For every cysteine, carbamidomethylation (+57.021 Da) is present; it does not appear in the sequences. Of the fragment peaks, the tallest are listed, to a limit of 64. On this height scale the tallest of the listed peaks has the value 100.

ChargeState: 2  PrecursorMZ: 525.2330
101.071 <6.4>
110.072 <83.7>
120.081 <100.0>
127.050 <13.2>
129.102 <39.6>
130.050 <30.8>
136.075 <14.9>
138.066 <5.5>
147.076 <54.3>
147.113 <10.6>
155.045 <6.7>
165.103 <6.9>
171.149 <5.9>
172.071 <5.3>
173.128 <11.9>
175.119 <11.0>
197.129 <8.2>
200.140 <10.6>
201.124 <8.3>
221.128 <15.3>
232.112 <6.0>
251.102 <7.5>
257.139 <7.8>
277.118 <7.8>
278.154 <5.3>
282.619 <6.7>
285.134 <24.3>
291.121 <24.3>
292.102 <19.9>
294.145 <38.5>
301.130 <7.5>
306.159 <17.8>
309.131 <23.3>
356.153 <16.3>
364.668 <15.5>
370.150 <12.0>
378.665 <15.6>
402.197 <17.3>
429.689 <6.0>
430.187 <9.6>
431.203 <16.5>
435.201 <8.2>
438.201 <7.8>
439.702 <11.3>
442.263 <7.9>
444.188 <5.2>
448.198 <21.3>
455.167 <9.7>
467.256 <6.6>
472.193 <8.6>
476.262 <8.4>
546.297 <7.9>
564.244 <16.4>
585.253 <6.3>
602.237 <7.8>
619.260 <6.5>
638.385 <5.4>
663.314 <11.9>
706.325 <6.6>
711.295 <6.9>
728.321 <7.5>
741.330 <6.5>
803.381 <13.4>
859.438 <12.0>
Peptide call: GNHYFHFQ, probability 98%
Modifications: none; Calculated monoisotopic mass: 1048.4515 Da; Intensity explained: 60%; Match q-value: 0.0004; From protein: Hemopexin (hpxa, A0A1S3PQV6); Residues whose order the peaks leave open: G1-N2
Peak assignments: 120.081: immonium F | 110.072: immonium H | 147.076: y1+ | 294.145: y2+ | 130.050: y1-NH3+ | 285.134: internal FH | 291.121: b3-H2O+ | 309.131: b3+ | 448.198: internal HYF | 292.102: b3-NH3+ | 431.203: y3+ | 378.665: b6++ | 136.075: immonium Y | 370.150: b6-NH3++ | 439.702: y6++ | 455.167: b4-NH3+ | 472.193: b4+ | 277.118: y2-NH3+ | 257.139: internal FH-CO | 602.237: b5-NH3+ | 301.130: b5-H2O++ | 155.045: b2-NH3+ | 741.330: y5+ | 619.260: b5+ | 101.071: immonium Q | 585.253: internal HYFH | 172.071: b2+

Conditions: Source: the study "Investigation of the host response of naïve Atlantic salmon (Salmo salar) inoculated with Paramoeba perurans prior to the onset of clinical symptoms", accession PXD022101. Sample species: Salmo salar. Conditions of this sample: material: blood serum. The enzyme used for digestion was trypsin. These are HCD spectra acquired on Q Exactive.